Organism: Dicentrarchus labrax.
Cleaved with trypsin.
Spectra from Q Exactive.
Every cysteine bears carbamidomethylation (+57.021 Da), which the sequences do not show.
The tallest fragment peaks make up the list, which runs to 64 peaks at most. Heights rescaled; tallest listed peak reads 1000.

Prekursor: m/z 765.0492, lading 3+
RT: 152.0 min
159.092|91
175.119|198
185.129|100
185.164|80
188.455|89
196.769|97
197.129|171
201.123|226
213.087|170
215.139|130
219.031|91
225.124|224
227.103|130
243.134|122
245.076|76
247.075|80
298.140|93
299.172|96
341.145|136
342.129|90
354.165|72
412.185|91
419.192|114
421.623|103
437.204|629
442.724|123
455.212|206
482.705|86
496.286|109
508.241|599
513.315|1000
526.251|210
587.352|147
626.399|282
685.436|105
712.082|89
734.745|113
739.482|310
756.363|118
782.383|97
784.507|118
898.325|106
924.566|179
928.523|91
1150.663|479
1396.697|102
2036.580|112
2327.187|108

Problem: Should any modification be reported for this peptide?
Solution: Yes, cyclisation to pyroglutamate on the N-terminus.

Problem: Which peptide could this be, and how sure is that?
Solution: [Gln->pyro-Glu]-QLETALEEMDPENALLPAGLR, high, 99%

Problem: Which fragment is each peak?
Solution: y5 513.315, b4-H2O 437.204, b5-H2O 508.241, y11 1150.663, y7 739.482, y6 626.399, b2 225.124, b5 526.251, b4 455.212, y1 175.119, y9 924.566, a2 197.129, internal DP 213.087, internal PEN 341.145, internal LE-CO 215.139, internal PE 227.103, internal LE 243.134, y5-NH3 496.286, internal AL 185.129, internal NAL 299.172, internal PENA 412.185, internal DPE 342.129, internal MD 247.075, b3 354.165

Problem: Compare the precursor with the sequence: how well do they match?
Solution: Against the calculated m/z of 765.0509, the error is -2.2 ppm.

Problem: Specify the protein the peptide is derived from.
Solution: Tropomodulin 2 (tmod2, A0A8C4IL84), residues 62 to 82.

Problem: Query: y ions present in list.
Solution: y1, y5, y6, y7, y9 and y11.

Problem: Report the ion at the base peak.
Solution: You are looking at y5 at m/z 513.315, which corresponds to the last 5 residues (PAGLR), charge 1+.